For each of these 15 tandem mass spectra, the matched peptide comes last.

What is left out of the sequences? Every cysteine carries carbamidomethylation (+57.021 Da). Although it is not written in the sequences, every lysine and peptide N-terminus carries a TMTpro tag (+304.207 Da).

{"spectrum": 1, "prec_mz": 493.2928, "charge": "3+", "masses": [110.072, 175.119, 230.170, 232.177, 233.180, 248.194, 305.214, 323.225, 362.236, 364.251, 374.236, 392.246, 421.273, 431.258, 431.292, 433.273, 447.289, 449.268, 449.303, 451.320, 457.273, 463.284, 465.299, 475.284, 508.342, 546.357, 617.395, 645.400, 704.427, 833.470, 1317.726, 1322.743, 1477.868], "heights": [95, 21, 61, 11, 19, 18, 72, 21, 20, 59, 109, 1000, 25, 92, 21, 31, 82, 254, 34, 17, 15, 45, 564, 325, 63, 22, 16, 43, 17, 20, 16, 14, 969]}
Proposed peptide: QLASEHGK - 90%
Backbone bonds with an ion: 7 of 7
Explained peaks:
* 451.320 = y1
* 508.342 = y2
* 645.400 = y3
* 433.273 = b1
* 546.357 = b2
* 617.395 = b3
* 704.427 = b4
* 833.470 = b5
* 1477.868 = parent
* 110.072 = Imm-H
* 305.214 = tag ion

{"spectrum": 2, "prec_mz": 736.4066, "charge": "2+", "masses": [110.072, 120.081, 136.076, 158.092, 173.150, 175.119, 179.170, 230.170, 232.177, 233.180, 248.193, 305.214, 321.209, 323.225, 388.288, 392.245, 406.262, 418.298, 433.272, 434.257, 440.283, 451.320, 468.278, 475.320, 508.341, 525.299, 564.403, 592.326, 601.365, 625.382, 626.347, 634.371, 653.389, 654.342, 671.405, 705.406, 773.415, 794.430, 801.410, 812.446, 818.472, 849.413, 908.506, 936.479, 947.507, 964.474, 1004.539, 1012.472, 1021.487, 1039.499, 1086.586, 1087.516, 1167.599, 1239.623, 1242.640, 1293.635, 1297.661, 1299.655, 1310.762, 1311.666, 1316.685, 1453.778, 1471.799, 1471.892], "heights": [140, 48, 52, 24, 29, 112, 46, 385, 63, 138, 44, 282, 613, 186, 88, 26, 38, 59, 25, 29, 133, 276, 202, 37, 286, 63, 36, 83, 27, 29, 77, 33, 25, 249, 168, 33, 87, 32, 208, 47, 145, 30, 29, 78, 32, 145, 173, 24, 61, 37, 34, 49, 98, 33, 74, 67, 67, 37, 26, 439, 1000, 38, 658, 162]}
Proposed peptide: YGEFYGK - 99%
Backbone bonds with an ion: 6 of 6
Explained peaks:
* 451.320 = y1
* 508.341 = y2
* 671.405 = y3
* 818.472 = y4
* 947.507 = y5
* 1004.539 = y6
* 468.278 = b1
* 525.299 = b2
* 654.342 = b3
* 801.410 = b4
* 964.474 = b5
* 1021.487 = b6
* 653.389 = y3-18
* 440.283 = a1
* 626.347 = a3
* 773.415 = a4
* 936.479 = a5
* 1471.799 = parent
* 120.081 = Imm-F
* 136.076 = Imm-Y
* 305.214 = tag ion

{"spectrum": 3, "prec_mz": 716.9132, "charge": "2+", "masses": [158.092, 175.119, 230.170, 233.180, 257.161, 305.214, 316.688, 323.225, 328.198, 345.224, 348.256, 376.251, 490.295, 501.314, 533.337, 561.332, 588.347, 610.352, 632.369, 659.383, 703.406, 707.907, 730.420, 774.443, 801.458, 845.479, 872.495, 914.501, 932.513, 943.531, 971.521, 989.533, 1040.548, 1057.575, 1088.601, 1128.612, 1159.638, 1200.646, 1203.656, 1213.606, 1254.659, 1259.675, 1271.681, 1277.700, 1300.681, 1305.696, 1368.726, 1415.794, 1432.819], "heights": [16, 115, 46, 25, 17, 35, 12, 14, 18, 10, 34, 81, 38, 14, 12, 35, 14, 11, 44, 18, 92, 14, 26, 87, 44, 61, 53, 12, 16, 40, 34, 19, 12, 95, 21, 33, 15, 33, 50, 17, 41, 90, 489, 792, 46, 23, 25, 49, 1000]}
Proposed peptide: ANAAAAASGVAVR - 99%
Backbone bonds with an ion: 12 of 12
Explained peaks:
* 175.119 = y1
* 345.224 = y3
* 501.314 = y5
* 588.347 = y6
* 659.383 = y7
* 730.420 = y8
* 801.458 = y9
* 872.495 = y10
* 943.531 = y11
* 1057.575 = y12
* 376.251 = b1
* 490.295 = b2
* 561.332 = b3
* 632.369 = b4
* 703.406 = b5
* 774.443 = b6
* 845.479 = b7
* 932.513 = b8
* 989.533 = b9
* 1088.601 = b10
* 1159.638 = b11
* 158.092 = y1-17
* 257.161 = y2-17
* 328.198 = y3-17
* 1040.548 = y12-17
* 914.501 = b8-18
* 971.521 = b9-18
* 348.256 = a1
* 533.337 = a3
* 707.907 = parent-18^2+
* 1432.819 = parent
* 305.214 = tag ion

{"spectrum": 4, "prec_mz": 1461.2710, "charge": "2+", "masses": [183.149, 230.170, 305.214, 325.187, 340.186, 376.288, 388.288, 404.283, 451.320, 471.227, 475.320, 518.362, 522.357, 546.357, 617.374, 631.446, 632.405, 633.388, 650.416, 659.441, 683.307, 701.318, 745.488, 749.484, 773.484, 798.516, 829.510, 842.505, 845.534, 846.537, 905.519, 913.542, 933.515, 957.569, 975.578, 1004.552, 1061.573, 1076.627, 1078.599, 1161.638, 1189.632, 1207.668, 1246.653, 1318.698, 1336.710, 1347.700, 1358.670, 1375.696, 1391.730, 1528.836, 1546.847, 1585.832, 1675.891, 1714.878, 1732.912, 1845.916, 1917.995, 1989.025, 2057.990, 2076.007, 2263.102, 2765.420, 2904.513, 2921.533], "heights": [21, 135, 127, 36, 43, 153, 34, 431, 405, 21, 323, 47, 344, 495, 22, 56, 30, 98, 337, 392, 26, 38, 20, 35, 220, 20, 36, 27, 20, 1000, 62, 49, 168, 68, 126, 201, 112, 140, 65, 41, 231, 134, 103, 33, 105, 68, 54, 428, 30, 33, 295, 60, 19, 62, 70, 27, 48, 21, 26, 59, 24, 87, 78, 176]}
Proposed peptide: VAAINCAGQGEPIEMTEPVQAK - 99%
Backbone bonds with an ion: 20 of 21
Explained peaks:
* 451.320 = y1
* 522.357 = y2
* 650.416 = y3
* 749.484 = y4
* 846.537 = y5
* 975.578 = y6
* 1076.627 = y7
* 1207.668 = y8
* 1336.710 = y9
* 1546.847 = y11
* 1675.891 = y12
* 1732.912 = y13
* 1917.995 = y15
* 1989.025 = y16
* 2263.102 = y18
* 404.283 = b1
* 475.320 = b2
* 546.357 = b3
* 659.441 = b4
* 773.484 = b5
* 933.515 = b6
* 1004.552 = b7
* 1061.573 = b8
* 1189.632 = b9
* 1246.653 = b10
* 1375.696 = b11
* 1585.832 = b13
* 1714.878 = b14
* 1845.916 = b15
* 2076.007 = b17
* 632.405 = y3-18
* 633.388 = y3-17
* 829.510 = y5-17
* 957.569 = y6-18
* 1318.698 = y9-18
* 1528.836 = y11-18
* 1358.670 = b11-17
* 2057.990 = b17-18
* 376.288 = a1
* 518.362 = a3
* 631.446 = a4
* 745.488 = a5
* 905.519 = a6
* 1161.638 = a9
* 1347.700 = a11
* 2921.533 = parent
* 325.187 = internal-PVQ
* 340.186 = internal-EPI
* 471.227 = internal-PIEM
* 701.318 = internal-PIEMTE
* 305.214 = tag ion

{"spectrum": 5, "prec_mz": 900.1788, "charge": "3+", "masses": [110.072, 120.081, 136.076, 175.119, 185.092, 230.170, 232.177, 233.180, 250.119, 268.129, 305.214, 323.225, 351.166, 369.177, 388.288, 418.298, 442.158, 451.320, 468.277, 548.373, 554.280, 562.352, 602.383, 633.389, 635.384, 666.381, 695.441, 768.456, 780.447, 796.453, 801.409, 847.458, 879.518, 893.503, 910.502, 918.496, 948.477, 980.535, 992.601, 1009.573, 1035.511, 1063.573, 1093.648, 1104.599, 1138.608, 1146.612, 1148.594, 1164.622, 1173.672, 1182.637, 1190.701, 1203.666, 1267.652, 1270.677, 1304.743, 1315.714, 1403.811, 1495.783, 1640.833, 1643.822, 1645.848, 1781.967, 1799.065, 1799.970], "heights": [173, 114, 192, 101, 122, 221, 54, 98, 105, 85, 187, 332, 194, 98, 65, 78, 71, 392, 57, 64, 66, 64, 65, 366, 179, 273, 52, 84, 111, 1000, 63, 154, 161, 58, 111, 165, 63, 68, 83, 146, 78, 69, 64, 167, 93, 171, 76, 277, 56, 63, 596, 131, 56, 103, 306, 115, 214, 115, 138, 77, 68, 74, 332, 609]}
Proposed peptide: SLGAYPSTTIVNPTIVLLQHNR - 99%
Backbone bonds with an ion: 15 of 21
Explained peaks:
* 175.119 = y1
* 554.280 = y4
* 780.447 = y6
* 879.518 = y7
* 992.601 = y8
* 1093.648 = y9
* 1190.701 = y10
* 1304.743 = y11
* 1403.811 = y12
* 562.352 = b3
* 633.389 = b4
* 796.453 = b5
* 893.503 = b6
* 980.535 = b7
* 1182.637 = b9
* 1173.672 = y10-17
* 1063.573 = b8-18
* 1164.622 = b9-18
* 768.456 = a5
* 185.092 = internal-PS
* 110.072 = Imm-H
* 136.076 = Imm-Y
* 305.214 = tag ion

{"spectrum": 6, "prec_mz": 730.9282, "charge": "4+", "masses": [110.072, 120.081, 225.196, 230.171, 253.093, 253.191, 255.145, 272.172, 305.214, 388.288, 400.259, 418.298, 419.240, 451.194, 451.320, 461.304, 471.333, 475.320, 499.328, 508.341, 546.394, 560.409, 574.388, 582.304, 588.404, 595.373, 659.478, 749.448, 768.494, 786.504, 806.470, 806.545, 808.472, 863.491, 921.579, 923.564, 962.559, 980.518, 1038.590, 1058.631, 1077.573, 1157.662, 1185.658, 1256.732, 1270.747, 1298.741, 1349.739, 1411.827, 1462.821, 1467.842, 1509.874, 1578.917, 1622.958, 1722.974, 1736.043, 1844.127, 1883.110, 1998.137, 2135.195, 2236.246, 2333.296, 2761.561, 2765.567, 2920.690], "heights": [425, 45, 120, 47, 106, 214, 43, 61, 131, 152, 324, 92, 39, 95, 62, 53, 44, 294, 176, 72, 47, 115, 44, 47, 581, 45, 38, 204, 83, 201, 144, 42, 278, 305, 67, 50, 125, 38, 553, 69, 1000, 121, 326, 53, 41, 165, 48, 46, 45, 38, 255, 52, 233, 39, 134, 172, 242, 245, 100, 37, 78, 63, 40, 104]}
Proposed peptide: IGIPTHDFLLKPGDLLYFPR - 99%
Backbone bonds with an ion: 16 of 19
Explained peaks:
* 272.172 = y2
* 419.240 = y3
* 582.304 = y4
* 808.472 = y6
* 980.518 = y8
* 1077.573 = y9
* 1509.874 = y10
* 1622.958 = y11
* 1736.043 = y12
* 1883.110 = y13
* 2135.195 = y15
* 2236.246 = y16
* 2333.296 = y17
* 418.298 = b1
* 475.320 = b2
* 588.404 = b3
* 786.504 = b5
* 923.564 = b6
* 1038.590 = b7
* 1185.658 = b8
* 1298.741 = b9
* 1411.827 = b10
* 1844.127 = b11
* 255.145 = y2-17
* 768.494 = b5-18
* 560.409 = a3
* 1157.662 = a8
* 1270.747 = a9
* 2920.690 = parent
* 253.093 = internal-HD
* 451.194 = internal-PTHD
* 546.394 = internal-LK
* 659.478 = internal-LLK
* 806.545 = internal-FLLK
* 110.072 = Imm-H
* 120.081 = Imm-F
* 305.214 = tag ion

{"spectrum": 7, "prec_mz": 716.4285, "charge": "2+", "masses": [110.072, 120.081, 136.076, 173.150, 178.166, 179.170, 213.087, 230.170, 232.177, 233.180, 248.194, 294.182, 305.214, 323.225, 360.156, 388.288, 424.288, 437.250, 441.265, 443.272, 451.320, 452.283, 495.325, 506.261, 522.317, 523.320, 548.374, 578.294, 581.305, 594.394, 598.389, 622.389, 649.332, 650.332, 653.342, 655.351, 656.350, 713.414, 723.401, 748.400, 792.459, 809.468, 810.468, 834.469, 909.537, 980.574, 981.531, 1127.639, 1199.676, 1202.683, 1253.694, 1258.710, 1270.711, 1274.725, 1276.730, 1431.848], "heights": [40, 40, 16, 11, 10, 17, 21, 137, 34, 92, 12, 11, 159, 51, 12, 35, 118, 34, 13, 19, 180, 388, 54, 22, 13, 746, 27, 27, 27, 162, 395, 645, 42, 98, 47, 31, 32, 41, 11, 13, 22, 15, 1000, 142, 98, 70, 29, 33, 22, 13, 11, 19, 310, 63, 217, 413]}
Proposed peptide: FAVPDFK - 99%
Backbone bonds with an ion: 6 of 6
Explained peaks:
* 451.320 = y1
* 598.389 = y2
* 713.414 = y3
* 810.468 = y4
* 909.537 = y5
* 980.574 = y6
* 452.283 = b1
* 523.320 = b2
* 622.389 = b3
* 834.469 = b5
* 981.531 = b6
* 792.459 = y4-18
* 424.288 = a1
* 495.325 = a2
* 594.394 = a3
* 1431.848 = parent
* 213.087 = internal-PD
* 360.156 = internal-PDF
* 120.081 = Imm-F
* 305.214 = tag ion

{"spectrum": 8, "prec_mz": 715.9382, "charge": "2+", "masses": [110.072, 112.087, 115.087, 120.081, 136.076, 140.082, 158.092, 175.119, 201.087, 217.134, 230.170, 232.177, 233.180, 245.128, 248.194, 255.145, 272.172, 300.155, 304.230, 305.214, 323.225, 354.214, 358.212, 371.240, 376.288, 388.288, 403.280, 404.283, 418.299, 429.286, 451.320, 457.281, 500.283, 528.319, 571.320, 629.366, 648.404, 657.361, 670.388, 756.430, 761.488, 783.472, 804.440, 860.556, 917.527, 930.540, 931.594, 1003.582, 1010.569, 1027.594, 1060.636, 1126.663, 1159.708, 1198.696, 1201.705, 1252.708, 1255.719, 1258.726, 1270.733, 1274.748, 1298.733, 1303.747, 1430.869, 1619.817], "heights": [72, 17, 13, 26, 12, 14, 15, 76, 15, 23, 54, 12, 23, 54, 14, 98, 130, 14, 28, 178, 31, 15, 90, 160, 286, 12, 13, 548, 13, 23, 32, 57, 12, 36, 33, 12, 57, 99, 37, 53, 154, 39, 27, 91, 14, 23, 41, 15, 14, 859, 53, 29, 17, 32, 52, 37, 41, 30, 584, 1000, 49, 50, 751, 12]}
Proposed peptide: VPFLVAEVPR - 99%
Backbone bonds with an ion: 9 of 9
Explained peaks:
* 175.119 = y1
* 272.172 = y2
* 371.240 = y3
* 500.283 = y4
* 571.320 = y5
* 670.388 = y6
* 783.472 = y7
* 930.540 = y8
* 1027.594 = y9
* 404.283 = b1
* 648.404 = b3
* 761.488 = b4
* 860.556 = b5
* 931.594 = b6
* 1060.636 = b7
* 1159.708 = b8
* 158.092 = y1-17
* 255.145 = y2-17
* 354.214 = y3-17
* 1010.569 = y9-17
* 376.288 = a1
* 1430.869 = parent
* 201.087 = internal-AE
* 217.134 = internal-PF-28
* 245.128 = internal-PF
* 300.155 = internal-VAE
* 358.212 = internal-PFL
* 457.281 = internal-PFLV
* 528.319 = internal-PFLVA
* 657.361 = internal-PFLVAE
* 112.087 = Imm-R-17
* 120.081 = Imm-F
* 305.214 = tag ion

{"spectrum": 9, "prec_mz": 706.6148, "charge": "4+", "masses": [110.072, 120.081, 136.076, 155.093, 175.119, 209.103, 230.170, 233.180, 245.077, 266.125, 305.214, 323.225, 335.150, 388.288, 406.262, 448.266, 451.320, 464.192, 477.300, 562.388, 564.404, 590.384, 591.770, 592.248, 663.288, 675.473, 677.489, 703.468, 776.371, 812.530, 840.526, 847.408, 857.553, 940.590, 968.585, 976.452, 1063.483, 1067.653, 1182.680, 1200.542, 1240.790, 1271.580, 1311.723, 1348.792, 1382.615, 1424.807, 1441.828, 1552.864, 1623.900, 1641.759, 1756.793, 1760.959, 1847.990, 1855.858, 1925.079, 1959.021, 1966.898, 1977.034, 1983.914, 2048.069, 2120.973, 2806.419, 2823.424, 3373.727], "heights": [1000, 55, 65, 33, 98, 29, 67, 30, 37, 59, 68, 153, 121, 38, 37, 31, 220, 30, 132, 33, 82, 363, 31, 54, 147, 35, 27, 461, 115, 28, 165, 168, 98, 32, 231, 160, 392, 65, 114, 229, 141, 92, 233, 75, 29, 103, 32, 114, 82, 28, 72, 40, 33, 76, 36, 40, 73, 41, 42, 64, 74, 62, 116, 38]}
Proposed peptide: TALLHQVDELQAHSEALAQECR - 99%
Backbone bonds with an ion: 21 of 21
Explained peaks:
* 175.119 = y1
* 335.150 = y2
* 464.192 = y3
* 592.248 = y4
* 663.288 = y5
* 776.371 = y6
* 847.408 = y7
* 976.452 = y8
* 1063.483 = y9
* 1200.542 = y10
* 1271.580 = y11
* 1641.759 = y14
* 1756.793 = y15
* 1855.858 = y16
* 1983.914 = y17
* 2120.973 = y18
* 406.262 = b1
* 477.300 = b2
* 590.384 = b3
* 703.468 = b4
* 840.526 = b5
* 968.585 = b6
* 1067.653 = b7
* 1182.680 = b8
* 1311.723 = b9
* 1424.807 = b10
* 1552.864 = b11
* 1623.900 = b12
* 1760.959 = b13
* 1847.990 = b14
* 1977.034 = b15
* 2048.069 = b16
* 591.770 = y10-18^2+
* 1382.615 = y12-17
* 1966.898 = y17-17
* 1959.021 = b15-18
* 562.388 = a3
* 675.473 = a4
* 812.530 = a5
* 940.590 = a6
* 2823.424 = parent
* 209.103 = internal-AH
* 245.077 = internal-DE
* 266.125 = internal-HQ
* 110.072 = Imm-H
* 305.214 = tag ion

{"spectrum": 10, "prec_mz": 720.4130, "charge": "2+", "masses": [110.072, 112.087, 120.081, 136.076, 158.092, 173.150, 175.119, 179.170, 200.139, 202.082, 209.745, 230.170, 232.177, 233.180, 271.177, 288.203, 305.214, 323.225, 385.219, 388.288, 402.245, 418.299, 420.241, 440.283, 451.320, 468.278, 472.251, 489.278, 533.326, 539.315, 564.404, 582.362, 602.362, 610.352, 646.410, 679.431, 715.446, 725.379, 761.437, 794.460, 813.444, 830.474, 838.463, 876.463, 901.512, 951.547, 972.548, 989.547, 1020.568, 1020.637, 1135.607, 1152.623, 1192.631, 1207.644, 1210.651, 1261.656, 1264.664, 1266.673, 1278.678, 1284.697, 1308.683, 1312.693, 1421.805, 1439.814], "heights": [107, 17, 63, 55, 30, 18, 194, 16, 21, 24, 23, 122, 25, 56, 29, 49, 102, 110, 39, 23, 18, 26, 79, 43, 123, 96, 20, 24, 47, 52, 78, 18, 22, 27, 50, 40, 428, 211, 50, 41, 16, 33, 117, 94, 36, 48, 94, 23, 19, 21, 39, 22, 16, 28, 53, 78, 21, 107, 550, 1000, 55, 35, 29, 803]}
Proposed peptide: YAADLLSNIR - 99%
Backbone bonds with an ion: 9 of 9
Explained peaks:
* 175.119 = y1
* 288.203 = y2
* 402.245 = y3
* 489.278 = y4
* 602.362 = y5
* 715.446 = y6
* 830.474 = y7
* 901.512 = y8
* 972.548 = y9
* 468.278 = b1
* 539.315 = b2
* 610.352 = b3
* 725.379 = b4
* 838.463 = b5
* 951.547 = b6
* 1152.623 = b8
* 158.092 = y1-17
* 271.177 = y2-17
* 385.219 = y3-17
* 472.251 = y4-17
* 813.444 = y7-17
* 1020.568 = b7-18
* 440.283 = a1
* 582.362 = a3
* 1439.814 = parent
* 112.087 = Imm-R-17
* 136.076 = Imm-Y
* 305.214 = tag ion

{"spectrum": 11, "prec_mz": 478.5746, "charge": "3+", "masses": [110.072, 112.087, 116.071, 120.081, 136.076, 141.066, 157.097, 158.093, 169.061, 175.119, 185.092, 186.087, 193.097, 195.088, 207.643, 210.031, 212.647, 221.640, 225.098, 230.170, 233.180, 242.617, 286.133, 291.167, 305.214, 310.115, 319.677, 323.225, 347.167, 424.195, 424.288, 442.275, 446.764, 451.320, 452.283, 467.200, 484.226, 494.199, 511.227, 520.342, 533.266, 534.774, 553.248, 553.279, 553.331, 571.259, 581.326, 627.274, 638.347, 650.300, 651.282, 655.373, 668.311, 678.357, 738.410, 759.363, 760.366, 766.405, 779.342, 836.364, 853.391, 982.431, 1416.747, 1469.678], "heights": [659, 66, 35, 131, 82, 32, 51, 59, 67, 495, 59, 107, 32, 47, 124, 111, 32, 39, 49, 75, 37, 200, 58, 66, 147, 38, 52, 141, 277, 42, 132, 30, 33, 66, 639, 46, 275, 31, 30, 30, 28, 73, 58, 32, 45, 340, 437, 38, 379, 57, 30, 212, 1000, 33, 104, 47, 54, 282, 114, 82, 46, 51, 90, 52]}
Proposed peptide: FEGQPSHGDR - 99%
Backbone bonds with an ion: 8 of 9
Explained peaks:
* 175.119 = y1
* 347.167 = y3
* 484.226 = y4
* 242.617 = y4^2+
* 571.259 = y5
* 286.133 = y5^2+
* 668.311 = y6
* 853.391 = y8
* 982.431 = y9
* 452.283 = b1
* 581.326 = b2
* 638.347 = b3
* 766.405 = b4
* 158.093 = y1-17
* 467.200 = y4-17
* 553.248 = y5-18
* 650.300 = y6-18
* 651.282 = y6-17
* 779.342 = y7-17
* 836.364 = y8-17
* 424.288 = a1
* 553.331 = a2
* 738.410 = a4
* 157.097 = internal-PS-28
* 185.092 = internal-PS
* 186.087 = internal-GQ
* 195.088 = internal-HG
* 225.098 = internal-SH
* 310.115 = internal-HGD
* 494.199 = internal-PSHGD
* 110.072 = Imm-H
* 112.087 = Imm-R-17
* 120.081 = Imm-F
* 305.214 = tag ion

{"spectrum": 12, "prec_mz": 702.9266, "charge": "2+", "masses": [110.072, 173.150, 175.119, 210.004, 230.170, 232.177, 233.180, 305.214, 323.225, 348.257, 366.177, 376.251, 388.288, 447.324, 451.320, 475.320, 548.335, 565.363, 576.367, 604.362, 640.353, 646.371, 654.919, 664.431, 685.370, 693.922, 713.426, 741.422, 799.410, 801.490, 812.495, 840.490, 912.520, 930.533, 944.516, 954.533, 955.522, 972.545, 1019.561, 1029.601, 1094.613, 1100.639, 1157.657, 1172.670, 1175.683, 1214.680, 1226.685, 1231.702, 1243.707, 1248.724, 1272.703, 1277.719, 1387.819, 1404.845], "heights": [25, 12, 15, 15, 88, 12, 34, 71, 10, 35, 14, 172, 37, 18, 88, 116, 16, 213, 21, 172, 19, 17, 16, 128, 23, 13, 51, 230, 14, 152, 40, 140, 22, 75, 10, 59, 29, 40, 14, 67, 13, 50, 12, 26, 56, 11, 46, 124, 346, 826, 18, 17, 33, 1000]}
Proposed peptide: AVEHVNK - 99%
Backbone bonds with an ion: 6 of 6
Explained peaks:
* 451.320 = y1
* 565.363 = y2
* 664.431 = y3
* 801.490 = y4
* 930.533 = y5
* 1029.601 = y6
* 376.251 = b1
* 475.320 = b2
* 604.362 = b3
* 741.422 = b4
* 840.490 = b5
* 954.533 = b6
* 548.335 = y2-17
* 912.520 = y5-18
* 348.257 = a1
* 447.324 = a2
* 576.367 = a3
* 713.426 = a4
* 812.495 = a5
* 693.922 = parent-18^2+
* 1404.845 = parent
* 366.177 = internal-VEH
* 110.072 = Imm-H
* 305.214 = tag ion
* 955.522 = b6 isotope

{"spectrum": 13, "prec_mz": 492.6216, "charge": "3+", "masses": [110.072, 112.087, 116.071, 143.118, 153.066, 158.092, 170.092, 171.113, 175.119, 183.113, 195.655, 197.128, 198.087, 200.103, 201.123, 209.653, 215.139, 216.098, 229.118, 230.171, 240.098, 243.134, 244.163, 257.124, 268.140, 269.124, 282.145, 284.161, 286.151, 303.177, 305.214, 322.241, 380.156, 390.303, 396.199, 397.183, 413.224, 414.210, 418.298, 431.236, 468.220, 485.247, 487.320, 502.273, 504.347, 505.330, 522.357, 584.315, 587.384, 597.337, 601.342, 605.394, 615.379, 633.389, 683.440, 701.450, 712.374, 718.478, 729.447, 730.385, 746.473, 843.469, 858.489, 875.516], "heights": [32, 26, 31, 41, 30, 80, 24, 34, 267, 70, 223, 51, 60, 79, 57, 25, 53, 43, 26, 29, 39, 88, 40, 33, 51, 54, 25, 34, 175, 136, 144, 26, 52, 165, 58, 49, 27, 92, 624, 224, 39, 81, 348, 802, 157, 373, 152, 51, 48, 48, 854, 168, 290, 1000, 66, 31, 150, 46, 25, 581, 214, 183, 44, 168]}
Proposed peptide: ISQLEVAQQR - 99%
Backbone bonds with an ion: 9 of 9
Explained peaks:
* 175.119 = y1
* 303.177 = y2
* 431.236 = y3
* 502.273 = y4
* 601.342 = y5
* 730.385 = y6
* 843.469 = y7
* 418.298 = b1
* 505.330 = b2
* 633.389 = b3
* 746.473 = b4
* 875.516 = b5
* 158.092 = y1-17
* 286.151 = y2-17
* 413.224 = y3-18
* 414.210 = y3-17
* 485.247 = y4-17
* 584.315 = y5-17
* 712.374 = y6-18
* 487.320 = b2-18
* 615.379 = b3-18
* 729.447 = b4-17
* 858.489 = b5-17
* 390.303 = a1
* 605.394 = a3
* 718.478 = a4
* 143.118 = internal-VA-28
* 171.113 = internal-VA
* 198.087 = internal-SQ-18
* 200.103 = internal-AQ
* 201.123 = internal-EV-28
* 215.139 = internal-LE-28
* 216.098 = internal-SQ
* 229.118 = internal-EV
* 243.134 = internal-LE
* 257.124 = internal-QQ
* 112.087 = Imm-R-17
* 305.214 = tag ion

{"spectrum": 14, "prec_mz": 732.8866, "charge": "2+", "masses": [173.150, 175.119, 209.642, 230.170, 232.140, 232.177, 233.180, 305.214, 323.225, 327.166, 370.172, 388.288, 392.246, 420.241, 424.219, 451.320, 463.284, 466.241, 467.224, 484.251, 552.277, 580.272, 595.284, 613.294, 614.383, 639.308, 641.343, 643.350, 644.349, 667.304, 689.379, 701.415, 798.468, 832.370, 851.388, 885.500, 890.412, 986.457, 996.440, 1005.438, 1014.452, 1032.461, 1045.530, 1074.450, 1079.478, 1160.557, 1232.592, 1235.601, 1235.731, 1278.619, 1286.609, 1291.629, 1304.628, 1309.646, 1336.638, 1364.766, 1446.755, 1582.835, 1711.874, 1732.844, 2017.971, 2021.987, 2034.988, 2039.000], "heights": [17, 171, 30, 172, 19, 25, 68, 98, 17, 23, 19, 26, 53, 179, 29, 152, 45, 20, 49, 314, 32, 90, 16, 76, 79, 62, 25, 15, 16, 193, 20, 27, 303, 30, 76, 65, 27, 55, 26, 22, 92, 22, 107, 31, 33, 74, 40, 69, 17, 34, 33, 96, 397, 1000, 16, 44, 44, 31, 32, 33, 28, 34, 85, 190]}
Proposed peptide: DCSPSYK - 99%
Backbone bonds with an ion: 6 of 6
Explained peaks:
* 451.320 = y1
* 614.383 = y2
* 701.415 = y3
* 798.468 = y4
* 885.500 = y5
* 1045.530 = y6
* 420.241 = b1
* 580.272 = b2
* 667.304 = b3
* 851.388 = b5
* 1014.452 = b6
* 996.440 = b6-18
* 392.246 = a1
* 552.277 = a2
* 639.308 = a3
* 986.457 = a6
* 305.214 = tag ion

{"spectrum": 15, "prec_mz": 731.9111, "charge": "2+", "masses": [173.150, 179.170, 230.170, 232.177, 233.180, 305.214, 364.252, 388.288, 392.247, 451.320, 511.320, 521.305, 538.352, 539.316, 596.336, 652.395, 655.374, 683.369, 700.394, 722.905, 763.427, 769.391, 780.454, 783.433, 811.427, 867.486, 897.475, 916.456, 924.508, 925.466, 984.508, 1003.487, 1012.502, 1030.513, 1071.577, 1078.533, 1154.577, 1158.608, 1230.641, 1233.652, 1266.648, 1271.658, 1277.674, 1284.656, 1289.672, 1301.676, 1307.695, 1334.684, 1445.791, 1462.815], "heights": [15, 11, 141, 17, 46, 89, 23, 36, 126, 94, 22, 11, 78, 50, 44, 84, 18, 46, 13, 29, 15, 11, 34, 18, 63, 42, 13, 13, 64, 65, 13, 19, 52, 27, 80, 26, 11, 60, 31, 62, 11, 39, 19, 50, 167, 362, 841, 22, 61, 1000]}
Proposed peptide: SFGSQNSK - 99%
Backbone bonds with an ion: 7 of 7
Explained peaks:
* 451.320 = y1
* 538.352 = y2
* 652.395 = y3
* 780.454 = y4
* 867.486 = y5
* 924.508 = y6
* 1071.577 = y7
* 392.247 = b1
* 539.316 = b2
* 596.336 = b3
* 683.369 = b4
* 811.427 = b5
* 925.466 = b6
* 1012.502 = b7
* 763.427 = y4-17
* 521.305 = b2-18
* 364.252 = a1
* 511.320 = a2
* 655.374 = a4
* 783.433 = a5
* 897.475 = a6
* 984.508 = a7
* 722.905 = parent-18^2+
* 1462.815 = parent
* 305.214 = tag ion

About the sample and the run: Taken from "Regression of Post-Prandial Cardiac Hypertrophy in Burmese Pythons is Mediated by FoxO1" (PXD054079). The sample originates from Python bivittatus. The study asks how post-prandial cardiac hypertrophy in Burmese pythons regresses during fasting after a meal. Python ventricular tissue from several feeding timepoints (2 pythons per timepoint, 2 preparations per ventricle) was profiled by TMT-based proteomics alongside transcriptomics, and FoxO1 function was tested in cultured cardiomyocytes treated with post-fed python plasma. The peptides result from digestion with trypsin. Note that the instrument was Q Exactive HF-X. Charge deconvolution was applied to those fragments whose charge was readable.